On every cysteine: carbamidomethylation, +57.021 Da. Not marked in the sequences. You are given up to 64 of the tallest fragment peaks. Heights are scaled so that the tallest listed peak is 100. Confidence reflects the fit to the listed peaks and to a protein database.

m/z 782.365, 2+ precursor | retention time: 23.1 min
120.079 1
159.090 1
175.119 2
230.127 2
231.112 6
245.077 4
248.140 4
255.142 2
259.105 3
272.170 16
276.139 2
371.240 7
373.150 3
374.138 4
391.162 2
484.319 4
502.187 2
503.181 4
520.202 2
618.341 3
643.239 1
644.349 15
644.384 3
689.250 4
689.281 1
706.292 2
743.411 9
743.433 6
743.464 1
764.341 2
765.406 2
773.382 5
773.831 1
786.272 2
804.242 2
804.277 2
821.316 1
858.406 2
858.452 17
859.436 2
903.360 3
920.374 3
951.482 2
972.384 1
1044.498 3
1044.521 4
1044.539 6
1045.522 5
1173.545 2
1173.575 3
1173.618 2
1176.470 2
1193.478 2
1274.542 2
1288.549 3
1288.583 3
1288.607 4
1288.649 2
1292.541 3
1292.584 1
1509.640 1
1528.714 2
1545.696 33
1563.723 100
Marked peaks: 175.119 [y1 +R], 272.170 [y2 +P], 371.240 [y3 +V], 484.319 [y4 +I], 644.349 [y5 +C], 743.433 [y6 +V], 858.452 [y7 +D], 1044.521 [y8 +W], 1173.575 [y9 +E], 1288.607 [y10 +D], 276.139 [b2 +QF], 391.162 [b3 +D], 520.202 [b4 +E], 706.292 [b5 +W], 821.316 [b6 +D], 920.374 [b7 +V], 1193.478 [b9 +CI], 1292.541 [b10 +V], 255.142 [y2-17], 259.105 [b2-17], 373.150 [b3-18], 374.138 [b3-17], 502.187 [b4-18], 503.181 [b4-17], 689.250 [b5-17], 804.277 [b6-17], 903.360 [b7-17], 1176.470 [b9-17], 1274.542 [b10-18], 248.140 [a2], 773.382 [precursor-18(2+)], 773.831 [precursor-17(2+)], 1563.723 [precursor], 245.077 [internal DE], 120.079 [Imm-F], 159.090 [Imm-W]
Call: QFDEWDVCIVPR
Chance of being right: 99%
Other candidates: none in contention
PTMs: only the fixed ones | Elemental formula: C70H102N18O21S | Calculated mass: 1562.7188 Da | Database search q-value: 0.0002 | Order not fixed by the main ion series: Q1-F2

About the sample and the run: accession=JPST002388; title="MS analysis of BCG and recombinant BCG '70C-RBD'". The study checks expression of a recombinant fusion protein (MPB70 C-terminal region with the SARS-CoV-2 spike receptor-binding domain) in Mycobacterium bovis BCG. Culture filtrate and cell lysate of parental BCG and recombinant BCG 70C-RBD were separated by SDS-PAGE, and bands near 40 and 60 kDa were analysed by LC-MS/MS. Conditions of this sample: organism: Mycobacterium bovis BCG; medium: Sauton medium; extract: SDS-PAGE gel band, in-gel trypsin digest. For digestion, trypsin was used. Measurements were performed with TripleTOF 5600 as the instrument.